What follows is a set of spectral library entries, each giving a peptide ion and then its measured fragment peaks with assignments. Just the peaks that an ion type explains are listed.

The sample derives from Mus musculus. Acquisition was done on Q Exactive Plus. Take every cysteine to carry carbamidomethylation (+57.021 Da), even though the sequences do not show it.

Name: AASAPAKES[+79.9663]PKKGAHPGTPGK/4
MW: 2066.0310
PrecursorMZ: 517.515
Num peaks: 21
143.081 100 b(2)
147.112 20 y(1)
159.076 40 int. AS
169.097 19 int. AP
204.134 13 y(2)
212.102 84 b(3)-H2O
230.113 54 b(3)
278.657 70 y(6)++
283.139 40 b(4)-H2O
297.192 16 int. PAK
301.186 73 y(3)
392.231 14 y(12)+++
460.235 12 y(18)++++
475.263 17 y(10)++
538.297 13 y(6)-H2O
556.307 77 y(6)
587.836 18 y(12)++
613.315 24 y(18)+++
642.323 37 y(19)+++
786.434 13 y(16)-H3PO4++
821.419 19 y(9)
ID confidence: 0.99

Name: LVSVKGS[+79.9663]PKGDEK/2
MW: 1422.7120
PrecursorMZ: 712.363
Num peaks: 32
129.102 41 y(1)-H2O
147.112 8 y(1)
185.164 31 a(2)
213.159 20 b(2)
258.144 11 y(2)-H2O
276.154 20 y(2)
282.181 11 b(3)-H2O
300.191 13 b(3)
381.249 8 b(4)-H2O
448.203 13 y(4)
513.235 5 y(9)++
557.297 22 y(11)-H3PO4++
562.771 4 y(10)++
597.279 3 y(11)-H2O++
606.284 15 y(11)++
606.822 5 y(12)-H3PO4++
653.393 11 b(7)-H3PO4
655.340 4 y(6)-H2O
655.821 3 y(12)++
663.373 100 p-H3PO4++
673.352 21 y(6)
703.353 15 p-H2O++
703.866 7 p-H2O++ M+1
799.393 20 y(8)-H3PO4
897.369 10 y(8)
898.360 4 y(8) M+1
927.491 12 y(9)-H3PO4
1025.474 8 y(9)
1050.584 7 b(11)-H3PO4
1113.583 16 y(11)-H3PO4
1148.558 9 b(11)
1211.564 13 y(11)
ID confidence: 0.99

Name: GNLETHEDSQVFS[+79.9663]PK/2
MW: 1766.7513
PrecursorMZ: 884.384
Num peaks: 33
129.102 20 y(1)-H2O
147.113 8 y(1)
172.071 34 b(2)
226.155 9 y(2)-H2O
239.113 7 int. TH
244.165 50 y(2)
257.160 9 a(3)
285.155 23 b(3)
313.186 15 y(3)-H3PO4
411.162 9 y(3)
414.198 8 b(4)
460.255 29 y(4)-H3PO4
559.321 8 y(5)-H3PO4
578.275 12 y(10)-H3PO4++
624.311 8 a(6)
628.798 13 y(11)-H3PO4++
652.302 10 b(6)
749.861 8 y(13)-H3PO4++
774.413 11 y(7)-H3PO4
781.346 12 b(7)
835.393 100 p-H3PO4++
875.874 10 p-NH3++
889.440 15 y(8)-H3PO4
896.370 9 b(8)
1018.481 24 y(9)-H3PO4
1111.466 11 b(10)
1116.458 7 y(9)
1155.541 23 y(10)-H3PO4
1210.532 20 b(11)
1253.517 12 y(10)
1256.588 23 y(11)-H3PO4
1385.628 8 y(12)-H3PO4
1426.621 17 b(13)-H3PO4
ID confidence: 0.99